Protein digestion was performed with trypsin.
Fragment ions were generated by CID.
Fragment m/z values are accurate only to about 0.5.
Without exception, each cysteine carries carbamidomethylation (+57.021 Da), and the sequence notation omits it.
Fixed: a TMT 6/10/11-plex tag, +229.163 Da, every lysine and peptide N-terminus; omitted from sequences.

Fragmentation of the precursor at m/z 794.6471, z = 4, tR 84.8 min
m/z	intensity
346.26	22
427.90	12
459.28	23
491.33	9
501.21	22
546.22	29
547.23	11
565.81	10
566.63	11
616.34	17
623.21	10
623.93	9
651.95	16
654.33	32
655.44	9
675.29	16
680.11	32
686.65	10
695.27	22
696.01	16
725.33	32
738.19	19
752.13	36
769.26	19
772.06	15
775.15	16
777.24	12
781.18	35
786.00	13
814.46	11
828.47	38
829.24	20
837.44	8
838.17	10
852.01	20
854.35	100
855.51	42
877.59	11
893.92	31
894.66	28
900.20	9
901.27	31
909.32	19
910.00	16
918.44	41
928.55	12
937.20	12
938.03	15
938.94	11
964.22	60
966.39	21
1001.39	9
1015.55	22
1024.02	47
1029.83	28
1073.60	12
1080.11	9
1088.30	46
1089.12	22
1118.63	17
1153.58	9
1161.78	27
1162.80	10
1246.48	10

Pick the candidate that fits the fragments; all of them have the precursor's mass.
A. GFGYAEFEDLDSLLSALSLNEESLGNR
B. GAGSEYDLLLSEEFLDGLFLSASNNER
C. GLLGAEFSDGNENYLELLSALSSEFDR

A, sequence GFGYAEFEDLDSLLSALSLNEESLGNR. Matching b and y ions: 20 for A, 3 for B and 1 for C.

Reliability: near certain
Marked peaks: y3 346.26, y4 459.28, b3 491.33, y5 546.22, y5+i 547.23, y11(2+) 616.34, y12(2+) 651.95, b4 654.33, b4+i 655.44, y6 675.29, y13(2+) 695.27, b5 725.33, y14(2+) 752.13, b13-18(2+) 828.47, b13(2+) 837.44, y16(2+) 852.01, b6 854.35, b6+i 855.51, b14(2+) 893.92, y8 918.44, b15-18(2+) 928.55, b16-18(2+) 964.22, b7 1001.39, b17(2+) 1029.83, y20(2+) 1088.30, y10 1118.63, y21(2+) 1161.78